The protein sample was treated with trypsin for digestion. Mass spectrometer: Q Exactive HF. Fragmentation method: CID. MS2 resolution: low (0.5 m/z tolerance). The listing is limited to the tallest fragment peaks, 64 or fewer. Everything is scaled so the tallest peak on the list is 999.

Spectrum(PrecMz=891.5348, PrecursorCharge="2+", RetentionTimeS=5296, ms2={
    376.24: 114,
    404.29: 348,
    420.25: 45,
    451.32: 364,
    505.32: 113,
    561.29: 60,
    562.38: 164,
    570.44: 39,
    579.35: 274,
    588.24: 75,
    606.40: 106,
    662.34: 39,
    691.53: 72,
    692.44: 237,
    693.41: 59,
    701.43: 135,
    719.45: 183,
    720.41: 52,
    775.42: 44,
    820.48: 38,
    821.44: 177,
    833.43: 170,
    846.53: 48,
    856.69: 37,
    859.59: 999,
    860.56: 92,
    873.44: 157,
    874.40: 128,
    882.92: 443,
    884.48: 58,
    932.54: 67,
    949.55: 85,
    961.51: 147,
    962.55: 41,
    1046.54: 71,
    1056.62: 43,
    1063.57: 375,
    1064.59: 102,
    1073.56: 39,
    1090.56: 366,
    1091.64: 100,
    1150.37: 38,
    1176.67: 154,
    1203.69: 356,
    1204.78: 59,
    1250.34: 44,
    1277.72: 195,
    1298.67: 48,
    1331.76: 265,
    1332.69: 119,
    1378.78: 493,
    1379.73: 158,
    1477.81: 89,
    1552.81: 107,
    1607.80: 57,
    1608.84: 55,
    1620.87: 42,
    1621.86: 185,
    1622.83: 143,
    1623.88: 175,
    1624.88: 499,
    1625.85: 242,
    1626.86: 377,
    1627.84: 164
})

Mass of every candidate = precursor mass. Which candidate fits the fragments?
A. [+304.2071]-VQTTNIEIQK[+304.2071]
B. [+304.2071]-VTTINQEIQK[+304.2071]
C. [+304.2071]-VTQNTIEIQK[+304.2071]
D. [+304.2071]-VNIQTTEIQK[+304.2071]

B ([+304.2071]-VTTINQEIQK[+304.2071]). Totals of matched b and y ions: 11 for A, 18 for B, 12 for C and 11 for D.

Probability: 99%
Peak annotations: y1 = 451.32, y2 = 579.35, y3 = 692.44, y4 = 821.44, y5 = 949.55, y6 = 1063.57, y7 = 1176.67, y8 = 1277.72, y9 = 1378.78, b1 = 404.29, b2 = 505.32, b3 = 606.40, b4 = 719.45, b5 = 833.43, b6 = 961.51, b7 = 1090.56, b8 = 1203.69, b9 = 1331.76, y2-H2O = 561.29, y2-NH3 = 562.38, y5-NH3 = 932.54, y6-NH3 = 1046.54, b3-H2O = 588.24, b4-H2O = 701.43, b7-NH3 = 1073.56, a1 = 376.24, a4 = 691.53, parent-H2O++ = 882.92, y3 13C = 693.41, b4 13C = 720.41, b6 13C = 962.55, y6 13C = 1064.59, b7 13C = 1091.64, b8 13C = 1204.78, b9 13C = 1332.69, y9 13C = 1379.73